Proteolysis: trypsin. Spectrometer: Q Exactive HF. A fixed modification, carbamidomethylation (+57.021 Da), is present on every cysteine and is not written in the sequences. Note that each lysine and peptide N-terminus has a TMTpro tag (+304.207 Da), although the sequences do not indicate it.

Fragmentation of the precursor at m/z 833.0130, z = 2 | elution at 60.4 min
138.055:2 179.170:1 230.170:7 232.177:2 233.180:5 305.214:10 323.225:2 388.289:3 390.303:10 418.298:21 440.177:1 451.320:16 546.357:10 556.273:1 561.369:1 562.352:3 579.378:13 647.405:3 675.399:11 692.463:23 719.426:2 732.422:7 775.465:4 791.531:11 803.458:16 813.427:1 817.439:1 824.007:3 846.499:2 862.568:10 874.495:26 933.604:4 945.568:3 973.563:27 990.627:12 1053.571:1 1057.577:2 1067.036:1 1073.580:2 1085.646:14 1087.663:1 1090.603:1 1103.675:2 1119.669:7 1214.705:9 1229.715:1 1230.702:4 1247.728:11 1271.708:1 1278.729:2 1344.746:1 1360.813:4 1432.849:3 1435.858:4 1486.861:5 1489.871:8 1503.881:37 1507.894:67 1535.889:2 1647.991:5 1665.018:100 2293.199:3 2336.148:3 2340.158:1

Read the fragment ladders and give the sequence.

For precursor m/z 833.0130 and charge 2+: neutral mass 1664.011 Da.

y ions, from the C-terminus, starting at water plus a proton (19.018):
y1 451.320: +432.302 = K(+304.21)
y2 579.378: +128.058 = Q
y3 692.463: +113.085 = L/I
y4 791.531: +99.068 = V
y5 862.568: +71.037 = A
y6 933.604: +71.036 = A
y7 990.627: +57.023 = G
y8 1119.669: +129.042 = E
y9 1247.728: +128.059 = Q
Step from the final y ion to the whole peptide (MH+): 417.29 = L/I with the terminal +304.21

b ions in order from the N-terminus, measured from a proton (1.007):
b1 418.298: +417.291 = L/I with the terminal +304.21
b2 546.357: +128.059 = Q
b3 675.399: +129.042 = E
b4 732.422: +57.023 = G
b5 803.458: +71.036 = A
b6 874.495: +71.037 = A
b7 973.563: +99.068 = V
b9 1214.705: +241.142 = a gap (could be L/I + Q, in either order)
Gap between the last b ion and the whole peptide (MH+, less water): 432.30 = K(+304.21)

It matches IQEGAAVLQK, which is 1664.012 Da by calculation. The steps do not tell L from I, so the letters chosen there are not shown by the ladders.

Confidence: secure
Fragment matches: {"451.320": "y1", "579.378": "y2", "692.463": "y3", "791.531": "y4", "862.568": "y5", "933.604": "y6", "990.627": "y7", "1119.669": "y8", "1247.728": "y9", "418.298": "b1", "546.357": "b2", "675.399": "b3", "732.422": "b4", "803.458": "b5", "874.495": "b6", "973.563": "b7", "1214.705": "b9", "561.369": "y2-H2O", "562.352": "y2-NH3", "1229.715": "y9-H2O", "1230.702": "y9-NH3", "390.303": "a1", "647.405": "a3", "775.465": "a5", "846.499": "a6", "945.568": "a7", "824.007": "parent-H2O^2", "1665.018": "parent", "305.214": "cleaved tag"}